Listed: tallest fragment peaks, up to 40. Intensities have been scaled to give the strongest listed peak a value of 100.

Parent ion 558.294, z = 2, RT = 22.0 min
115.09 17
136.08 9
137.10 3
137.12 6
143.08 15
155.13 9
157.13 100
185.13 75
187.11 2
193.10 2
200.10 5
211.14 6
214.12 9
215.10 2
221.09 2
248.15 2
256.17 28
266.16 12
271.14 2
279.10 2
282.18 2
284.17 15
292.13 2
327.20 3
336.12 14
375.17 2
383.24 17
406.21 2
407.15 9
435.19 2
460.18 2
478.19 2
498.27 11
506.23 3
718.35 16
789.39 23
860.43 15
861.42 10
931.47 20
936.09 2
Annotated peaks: y1 +K(+8.01) at 155.13; y2 +E at 284.17; y3 +V at 383.24; y4 +D at 498.27; y6 +GY at 718.35; y7 +A at 789.39; y8 +A at 860.43; y9 +A at 931.47; b2 +AL at 185.13; b3 +A at 256.17; b4 +A at 327.20; y1-H2O at 137.12; y2-H2O at 266.16; a2 at 157.13; internal AA-CO at 115.09; internal AA at 143.08; internal DV-CO at 187.11; internal GY-CO at 193.10; internal AAG at 200.10; internal AAA at 214.12; internal DV at 215.10; internal GY at 221.09; internal AAAG at 271.14; internal YD at 279.10; internal AGY at 292.13; internal GYD at 336.12; internal AGYD at 407.15; internal GYDV at 435.19; Imm-Y at 136.08
Sequence: ALAAAGYDVEK(+8.01) 99%
Modifications: a heavy SILAC label on K11
Matched intensity: 93%
Cleavages seen: 8 of 10
Stretches of unproven order: A1-L2, G6-Y7

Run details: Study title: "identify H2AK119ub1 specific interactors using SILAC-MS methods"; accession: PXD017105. Biological source: Homo sapiens. Recorded for this sample: strain: HEK293T; material: nuclear extract pull-down; extract: mononucleosome pull-down, in-gel digest; bait: H2AK119ub1 mononucleosome and unmodified H2A mononucleosome mixed. Proteolysis was carried out with trypsin. Spectra were acquired by HCD fragmentation; the instrument was Q Exactive.